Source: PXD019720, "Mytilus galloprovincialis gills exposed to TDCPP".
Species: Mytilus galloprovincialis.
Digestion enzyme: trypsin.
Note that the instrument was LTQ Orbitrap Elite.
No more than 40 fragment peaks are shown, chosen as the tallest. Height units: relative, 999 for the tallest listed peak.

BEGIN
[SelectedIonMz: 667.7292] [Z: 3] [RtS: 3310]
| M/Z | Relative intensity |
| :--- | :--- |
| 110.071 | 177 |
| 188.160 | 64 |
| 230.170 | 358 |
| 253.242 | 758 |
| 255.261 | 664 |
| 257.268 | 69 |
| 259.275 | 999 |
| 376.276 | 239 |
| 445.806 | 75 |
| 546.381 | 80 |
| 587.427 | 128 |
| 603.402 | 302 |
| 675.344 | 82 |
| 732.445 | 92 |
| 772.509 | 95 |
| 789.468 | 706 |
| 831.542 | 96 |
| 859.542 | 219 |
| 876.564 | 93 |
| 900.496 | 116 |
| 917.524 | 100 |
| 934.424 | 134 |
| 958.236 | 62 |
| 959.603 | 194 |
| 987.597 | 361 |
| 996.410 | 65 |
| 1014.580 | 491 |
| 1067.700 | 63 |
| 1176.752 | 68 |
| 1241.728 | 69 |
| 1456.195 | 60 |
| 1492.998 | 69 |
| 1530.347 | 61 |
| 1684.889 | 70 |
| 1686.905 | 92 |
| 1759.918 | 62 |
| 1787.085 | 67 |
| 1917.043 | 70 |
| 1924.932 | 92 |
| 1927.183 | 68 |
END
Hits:
  [+229.1629]-K[+229.1629]ANSQPQGEGGLK[+229.1629]	high, 99%
PTMs: a TMT 6/10/11-plex tag on the N-terminus, a TMT 6/10/11-plex tag on K1 and a TMT 6/10/11-plex tag on K13
Molecular formula: C78[13C]12H152N21[15N]3O26
Mass error: +1.7 ppm
Explained intensity: 46%
Protein's organism: Mytilus galloprovincialis
Order not shown by the fragments: A2-N3, G11-L12
Explained peaks:
| m/z | ion |
|---|---|
| 230.170 | tag ion |
| 376.276 | y1 |
| 546.381 | y3 |
| 587.427 | b1 |
| 603.402 | y4 |
| 732.445 | y5 |
| 772.509 | b3 |
| 789.468 | y6 |
| 831.542 | a4 |
| 859.542 | b4 |
| 900.496 | y7-NH3 |
| 917.524 | y7 |
| 959.603 | a5 |
| 987.597 | b5 |
| 1014.580 | y8 |